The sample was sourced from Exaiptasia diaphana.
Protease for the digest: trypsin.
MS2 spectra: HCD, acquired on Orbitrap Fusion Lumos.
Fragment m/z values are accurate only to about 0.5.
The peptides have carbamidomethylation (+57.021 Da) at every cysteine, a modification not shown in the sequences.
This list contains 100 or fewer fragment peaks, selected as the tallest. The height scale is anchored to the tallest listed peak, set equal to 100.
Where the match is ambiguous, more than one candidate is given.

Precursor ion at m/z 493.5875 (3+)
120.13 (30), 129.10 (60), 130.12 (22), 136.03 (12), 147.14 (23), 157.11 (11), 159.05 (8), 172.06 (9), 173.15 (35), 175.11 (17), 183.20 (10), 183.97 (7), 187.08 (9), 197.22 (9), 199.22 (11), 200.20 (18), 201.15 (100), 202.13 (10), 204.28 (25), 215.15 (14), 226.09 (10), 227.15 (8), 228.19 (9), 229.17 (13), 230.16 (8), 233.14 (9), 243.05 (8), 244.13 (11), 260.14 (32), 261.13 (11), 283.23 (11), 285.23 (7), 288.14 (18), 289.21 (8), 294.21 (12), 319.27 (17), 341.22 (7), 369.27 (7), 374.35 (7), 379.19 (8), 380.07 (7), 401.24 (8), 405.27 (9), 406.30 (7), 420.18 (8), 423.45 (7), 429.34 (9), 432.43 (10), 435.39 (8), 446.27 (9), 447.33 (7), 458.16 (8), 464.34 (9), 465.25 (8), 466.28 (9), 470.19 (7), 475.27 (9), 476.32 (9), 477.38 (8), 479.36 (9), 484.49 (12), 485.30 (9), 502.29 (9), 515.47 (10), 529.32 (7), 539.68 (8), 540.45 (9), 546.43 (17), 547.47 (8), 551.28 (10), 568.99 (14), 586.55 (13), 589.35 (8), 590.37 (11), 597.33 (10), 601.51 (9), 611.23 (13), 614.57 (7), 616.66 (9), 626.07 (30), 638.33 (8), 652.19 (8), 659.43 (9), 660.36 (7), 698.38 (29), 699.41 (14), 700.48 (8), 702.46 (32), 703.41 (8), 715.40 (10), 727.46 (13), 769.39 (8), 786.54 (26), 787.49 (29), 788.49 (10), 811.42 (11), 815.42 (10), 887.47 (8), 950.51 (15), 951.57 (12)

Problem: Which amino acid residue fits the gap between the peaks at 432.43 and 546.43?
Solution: The residue mass of asparagine (N) is 114.04, which matches the gap of 114.00.

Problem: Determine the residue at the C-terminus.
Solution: Lysine, written K.

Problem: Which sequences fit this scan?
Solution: DLGDKYGALNIDGK, 0.99

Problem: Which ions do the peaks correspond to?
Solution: 129.10 = y1-H2O+; 136.03 = Imm-Y; 147.14 = y1+; 201.15 = a2+; 204.28 = y2+; 229.17 = b2+; 319.27 = y3+; 401.24 = b4+; 432.43 = y4+; 546.43 = y5+; 547.47 = y5+ isotope; 597.33 = y11++; 626.07 = y12++; 638.33 = b12++; 659.43 = y6+; 787.49 = y8+; 788.49 = y8+ isotope; 950.51 = y9+

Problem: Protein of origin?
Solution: Tektin (A0A913XQZ3), residues 253 to 266.

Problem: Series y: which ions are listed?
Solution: y1, y2, y3, y4, y5, y6, y8, y9, y11 and y12.